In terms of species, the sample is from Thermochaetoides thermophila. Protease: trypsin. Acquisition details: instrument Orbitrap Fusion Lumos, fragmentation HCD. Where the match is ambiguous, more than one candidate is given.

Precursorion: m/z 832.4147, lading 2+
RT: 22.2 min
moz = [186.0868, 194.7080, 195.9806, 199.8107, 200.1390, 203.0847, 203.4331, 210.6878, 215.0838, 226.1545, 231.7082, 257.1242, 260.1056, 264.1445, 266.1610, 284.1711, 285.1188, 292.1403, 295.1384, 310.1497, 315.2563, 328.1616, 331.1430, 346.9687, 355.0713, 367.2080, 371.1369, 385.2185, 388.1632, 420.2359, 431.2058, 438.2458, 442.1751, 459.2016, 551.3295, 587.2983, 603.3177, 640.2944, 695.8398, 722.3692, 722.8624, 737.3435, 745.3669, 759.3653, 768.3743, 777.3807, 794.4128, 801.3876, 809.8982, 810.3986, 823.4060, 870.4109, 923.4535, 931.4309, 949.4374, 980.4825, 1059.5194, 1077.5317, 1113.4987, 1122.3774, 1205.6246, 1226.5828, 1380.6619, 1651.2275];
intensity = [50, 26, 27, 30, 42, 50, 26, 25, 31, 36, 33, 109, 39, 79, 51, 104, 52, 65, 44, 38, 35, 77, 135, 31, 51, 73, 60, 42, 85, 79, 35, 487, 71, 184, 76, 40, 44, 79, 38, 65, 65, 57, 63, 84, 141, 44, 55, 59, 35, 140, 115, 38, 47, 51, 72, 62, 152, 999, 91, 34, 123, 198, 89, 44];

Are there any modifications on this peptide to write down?
No, there is none to report.

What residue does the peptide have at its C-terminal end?
Lysine, written K.

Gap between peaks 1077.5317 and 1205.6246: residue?
Measured gap 128.0929 versus residue mass 128.0950: a match to lysine (K).

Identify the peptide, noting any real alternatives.
MAQGAKPGEGGELPGHK (very strong, 99%)

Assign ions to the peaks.
186.0868  internal-QG
200.1390  internal-AK
203.0847  b2
226.1545  internal-KP
257.1242  internal-AQG
266.1610  y2-18
284.1711  y2
292.1403  internal-PGH
328.1616  internal-AQGA
331.1430  b3
371.1369  b4-17
385.2185  internal-QGAK
388.1632  b4
420.2359  y4-18
431.2058  a5
438.2458  y4
442.1751  b5-17
459.2016  b5
551.3295  y5
587.2983  b6
603.3177  y12^2+
722.3692  y15-18^2+
722.8624  y15-17^2+
759.3653  b16^2+
777.3807  y8-17
794.4128  y8
823.4060  p-18^2+
870.4109  b9
923.4535  y9
980.4825  y10
1059.5194  y11-18
1077.5317  y11
1113.4987  b12
1205.6246  y12
1226.5828  b13
1380.6619  b15

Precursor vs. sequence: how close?
Error 0.0 ppm vs. calculated m/z 832.4147.

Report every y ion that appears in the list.
y2, y4, y5, y8, y9, y10, y11 and y12.

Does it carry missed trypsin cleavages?
Missed cleavages: none.

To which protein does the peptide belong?
Glutamate synthase [NADH] (CTHT_0008270, G0S005, Chaetomium thermophilum), residues 1018 to 1034.